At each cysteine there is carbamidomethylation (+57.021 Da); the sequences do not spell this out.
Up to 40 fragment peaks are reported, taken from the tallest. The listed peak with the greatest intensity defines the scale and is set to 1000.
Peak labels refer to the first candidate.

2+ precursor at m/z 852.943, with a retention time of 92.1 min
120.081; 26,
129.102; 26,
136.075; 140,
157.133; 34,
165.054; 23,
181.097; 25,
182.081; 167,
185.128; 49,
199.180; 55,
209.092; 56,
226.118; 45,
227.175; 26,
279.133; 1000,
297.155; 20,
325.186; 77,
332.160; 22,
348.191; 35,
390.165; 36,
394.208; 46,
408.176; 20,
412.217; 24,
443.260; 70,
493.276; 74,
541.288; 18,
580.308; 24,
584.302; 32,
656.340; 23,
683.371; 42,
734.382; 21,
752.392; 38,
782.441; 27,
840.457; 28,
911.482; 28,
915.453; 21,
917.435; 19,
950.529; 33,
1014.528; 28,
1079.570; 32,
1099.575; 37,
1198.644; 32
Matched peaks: 182.081 (y1 +Y), 279.133 (y2 +P), 408.176 (y3 +E), 185.128 (b2 +AI), 348.191 (b3 +Y), 840.457 (b8), 1099.575 (b11 +STA), 1198.644 (b12 +V), 390.165 (y3-H2O), 157.133 (a2), 226.118 (int(PQ)), 297.155 (int(APQ)), 325.186 (int(PQV)), 332.160 (int(YPA)), 394.208 (int(PAPQ)), 412.217 (int(PQVS)), 493.276 (int(PAPQV)), 580.308 (int(PAPQVS)), 584.302 (int(PQVSTA)), 136.075 (immonium Y)
Call: AIYPAPQVSTAVVEPY (confident)
Modifications: none
Theoretical neutral mass: 1703.8770 Da
Bonds covered: 8 of 15

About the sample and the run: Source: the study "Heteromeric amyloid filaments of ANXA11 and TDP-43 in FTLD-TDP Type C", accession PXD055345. Species: Homo sapiens. Sample conditions: material: prefrontal cortex, sarkosyl-insoluble filament extract; clinical group: FTLD-TDP type C; extract: sarkosyl-insoluble, chymotrypsin digest; fraction: 4. The sample was digested using chymotrypsin. Instrument: Q Exactive Plus (fragmentation by HCD).